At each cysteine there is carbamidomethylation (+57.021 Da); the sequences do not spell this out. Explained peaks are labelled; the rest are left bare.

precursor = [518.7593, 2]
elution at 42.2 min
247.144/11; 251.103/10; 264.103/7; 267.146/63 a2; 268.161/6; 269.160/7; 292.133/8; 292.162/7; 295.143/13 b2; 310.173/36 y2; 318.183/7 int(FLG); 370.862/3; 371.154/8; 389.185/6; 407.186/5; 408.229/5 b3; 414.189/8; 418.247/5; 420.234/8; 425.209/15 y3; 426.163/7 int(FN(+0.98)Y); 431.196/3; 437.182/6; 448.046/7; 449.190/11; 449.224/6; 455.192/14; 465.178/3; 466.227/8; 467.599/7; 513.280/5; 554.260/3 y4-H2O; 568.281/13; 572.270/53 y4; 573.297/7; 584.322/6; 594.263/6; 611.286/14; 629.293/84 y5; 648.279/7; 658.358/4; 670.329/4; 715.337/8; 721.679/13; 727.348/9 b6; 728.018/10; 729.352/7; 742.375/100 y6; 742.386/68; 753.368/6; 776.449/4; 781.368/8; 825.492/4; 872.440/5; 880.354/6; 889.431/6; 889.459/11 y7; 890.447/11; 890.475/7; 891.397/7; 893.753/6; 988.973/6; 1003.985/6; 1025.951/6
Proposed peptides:
1. FFLGFN(+0.98)YK (near certain, 99%)
Modified residues: deamidation on N6
Formula: C54H69N9O12
Cleavages seen: 6 of 7
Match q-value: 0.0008
Source protein: TonB-dependent outer membrane receptor ChvT (chvT, A0A0H3CCA6)
Residues: 1085-1092
Taxon: Caulobacter vibrioides
Measured neutral mass: 1035.504 Da

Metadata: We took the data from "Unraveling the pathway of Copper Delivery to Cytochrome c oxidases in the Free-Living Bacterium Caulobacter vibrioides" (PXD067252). Organism(s): Caulobacter vibrioides NA1000. Sample details: strain: NA1000; material: whole cells. Digestion was done with trypsin. Instrument = timsTOF Pro.